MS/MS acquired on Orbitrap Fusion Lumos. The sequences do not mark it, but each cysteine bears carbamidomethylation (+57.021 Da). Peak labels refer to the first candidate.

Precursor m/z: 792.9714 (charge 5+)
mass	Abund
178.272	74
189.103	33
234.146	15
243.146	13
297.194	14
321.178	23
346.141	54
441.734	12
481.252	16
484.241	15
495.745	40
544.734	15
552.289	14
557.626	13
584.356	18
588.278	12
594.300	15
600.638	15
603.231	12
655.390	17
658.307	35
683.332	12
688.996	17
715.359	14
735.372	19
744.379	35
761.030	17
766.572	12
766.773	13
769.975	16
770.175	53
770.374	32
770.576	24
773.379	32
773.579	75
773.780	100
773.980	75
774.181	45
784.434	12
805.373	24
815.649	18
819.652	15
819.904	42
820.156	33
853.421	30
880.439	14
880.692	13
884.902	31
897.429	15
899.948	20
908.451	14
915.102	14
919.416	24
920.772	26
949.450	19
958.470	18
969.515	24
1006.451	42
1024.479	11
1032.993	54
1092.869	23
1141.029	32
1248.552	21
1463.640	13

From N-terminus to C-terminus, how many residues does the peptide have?
36 residues in total.

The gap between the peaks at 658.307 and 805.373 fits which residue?
The interval measures 147.066 and matches phenylalanine (F), residue mass 147.068.

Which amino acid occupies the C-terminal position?
It is lysine (K).

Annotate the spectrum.
234.15: y_2 | 297.19: int PAK | 321.18: y_3 | 346.14: b_3-H3PO4 | 484.24: y_4 | 495.75: b_9-H3PO4++ | 544.73: b_9++ | 552.29: b_10-H3PO4++ | 588.28: b_5-H3PO4 | 658.31: y_6 | 689.00: b_19+++ | 735.37: b_14-H3PO4++ | 761.03: y_21+++ | 773.38: p-H3PO4^5 | 773.58: p-H3PO4^5 13C | 773.78: p-H3PO4^5 13C2 | 773.98: p-H3PO4^5 13C3 | 805.37: y_7 | 853.42: b_8-H3PO4 | 884.90: y_16++ | 899.95: b_17-H3PO4++ | 919.42: y_8 | 920.77: y_26+++ | 958.47: y_27+++ | 1006.45: y_9 | 1024.48: b_19-NH3++ | 1032.99: b_19++ | 1141.03: y_21++ | 1248.55: y_11 | 1463.64: y_13

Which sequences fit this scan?
S(ph)FENKPPAHIAASHLSEPAKPAHSQNQSNFSSYSSK
Probability correct: 0.99
Other candidates: none